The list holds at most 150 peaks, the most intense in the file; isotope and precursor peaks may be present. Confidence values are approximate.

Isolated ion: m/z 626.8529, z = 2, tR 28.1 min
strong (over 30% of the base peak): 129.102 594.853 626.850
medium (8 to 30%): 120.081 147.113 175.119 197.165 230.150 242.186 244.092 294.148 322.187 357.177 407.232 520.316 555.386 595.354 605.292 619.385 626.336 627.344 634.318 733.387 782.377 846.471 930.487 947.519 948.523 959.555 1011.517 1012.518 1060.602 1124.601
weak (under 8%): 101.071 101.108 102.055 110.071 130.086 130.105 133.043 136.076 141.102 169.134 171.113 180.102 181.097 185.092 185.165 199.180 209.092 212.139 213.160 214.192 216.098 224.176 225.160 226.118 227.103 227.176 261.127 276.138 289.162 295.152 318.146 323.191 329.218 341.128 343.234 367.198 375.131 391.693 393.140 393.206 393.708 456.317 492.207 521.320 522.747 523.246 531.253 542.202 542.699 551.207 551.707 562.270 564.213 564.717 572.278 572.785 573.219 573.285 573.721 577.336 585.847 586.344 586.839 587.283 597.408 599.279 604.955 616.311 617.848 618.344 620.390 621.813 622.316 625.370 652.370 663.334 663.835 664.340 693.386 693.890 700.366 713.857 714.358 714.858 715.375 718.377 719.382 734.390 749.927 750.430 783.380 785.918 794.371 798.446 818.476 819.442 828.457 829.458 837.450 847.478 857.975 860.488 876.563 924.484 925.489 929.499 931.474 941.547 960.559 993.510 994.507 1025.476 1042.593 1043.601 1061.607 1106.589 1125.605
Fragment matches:
147.113 y1+
294.148 y2+
407.232 y3+
520.316 y4+
619.385 y5+
837.450 y6+
924.484 y7+
1011.517 y8+
1124.601 y9+
242.186 b2+
329.218 b3+
634.318 b5+
733.387 b6+
367.198 b6++
846.471 b7+
959.555 b8+
1106.589 b9+
129.102 y1-H2O+
130.086 y1-NH3+
230.150 y2-CH4SO+
276.138 y2-H2O+
343.234 y3-CH4SO+
456.317 y4-CH4SO+
555.386 y5-CH4SO+
860.488 y7-CH4SO+
947.519 y8-CH4SO+
993.510 y8-H2O+
1060.602 y9-CH4SO+
224.176 b2-H2O+
225.160 b2-NH3+
616.311 b5-H2O+
715.375 b6-H2O+
828.457 b7-H2O+
941.547 b8-H2O+
1042.593 b9-CH4SO+
101.108 a1+
214.192 a2+
818.476 a7+
594.853 precursor-CH4SO++
617.848 precursor-H2O++
626.850 precursor++
375.131 int SSW(diox)-H2O
393.140 int SSW(diox)
492.207 int SSW(diox)V
130.105 y1-H2O+ M+1
295.152 y2+ M+1
521.320 y4+ M+1
595.354 precursor-CH4SO++ M+1
618.344 precursor-H2O++ M+1
620.390 y5+ M+1
734.390 b6+ M+1
829.458 b7-H2O+ M+1
847.478 b7+ M+1
925.489 y7+ M+1
948.523 y8-CH4SO+ M+1
960.559 b8+ M+1
994.507 y8-H2O+ M+1
1012.518 y8+ M+1
1043.601 b9-CH4SO+ M+1
1061.607 y9-CH4SO+ M+1
1125.605 y9+ M+1
Top candidate: KLSSW(diox)VLLM(ox)K
Estimated probability: 90%
Modifications: dioxidation on W5 and oxidation on M9; Calculated monoisotopic mass: 1251.6897 Da; Explained intensity: 60%; Bonds covered: 9 of 9; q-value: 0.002; Measured neutral mass: 1251.691 Da

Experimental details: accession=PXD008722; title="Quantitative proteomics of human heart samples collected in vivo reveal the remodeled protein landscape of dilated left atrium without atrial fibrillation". The biological material was derived from Homo sapiens. Recorded for this sample: material: right atrium biopsy; clinical group: mitral valve regurgitation; fraction: 6. Enzymatic digestion was performed using trypsin. Setup: Q Exactive, HCD.